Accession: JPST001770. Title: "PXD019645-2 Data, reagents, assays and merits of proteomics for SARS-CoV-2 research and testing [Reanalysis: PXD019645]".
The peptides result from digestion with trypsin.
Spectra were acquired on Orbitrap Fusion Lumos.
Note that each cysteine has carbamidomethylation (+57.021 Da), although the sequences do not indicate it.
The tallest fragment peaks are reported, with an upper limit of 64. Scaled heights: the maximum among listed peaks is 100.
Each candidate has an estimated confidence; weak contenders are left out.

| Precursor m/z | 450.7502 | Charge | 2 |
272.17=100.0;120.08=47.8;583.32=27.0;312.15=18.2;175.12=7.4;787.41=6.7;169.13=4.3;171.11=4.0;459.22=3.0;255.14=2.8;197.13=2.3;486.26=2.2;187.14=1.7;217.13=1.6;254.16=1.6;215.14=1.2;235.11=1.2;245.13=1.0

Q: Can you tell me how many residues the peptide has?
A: Its length is 8 residues.

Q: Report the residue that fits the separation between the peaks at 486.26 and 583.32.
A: For a gap of 97.06, the match is proline (P), with residue mass 97.05.

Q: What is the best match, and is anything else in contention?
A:
1. LGFPVDPR (prob. 0.99)

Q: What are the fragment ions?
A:
y1 175.12
y2 272.17
y4 486.26
y5 583.32
y7 787.41
b2 171.11
y2-H2O 254.16
y2-NH3 255.14
int(PV-CO) 169.13
int(PV) 197.13
int(FP-CO) 217.13
int(FP) 245.13
int(PVD) 312.15
int(FPVD) 459.22
Imm-F 120.08

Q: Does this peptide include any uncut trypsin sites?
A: It has none.

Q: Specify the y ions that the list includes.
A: y1, y2, y4, y5 and y7.

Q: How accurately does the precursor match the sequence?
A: That is an error of -0.7 ppm, since the calculated m/z is 450.7505.

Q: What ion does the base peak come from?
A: m/z 272.17 is due to y2, that is, the last 2 residues (PR), charge 1+.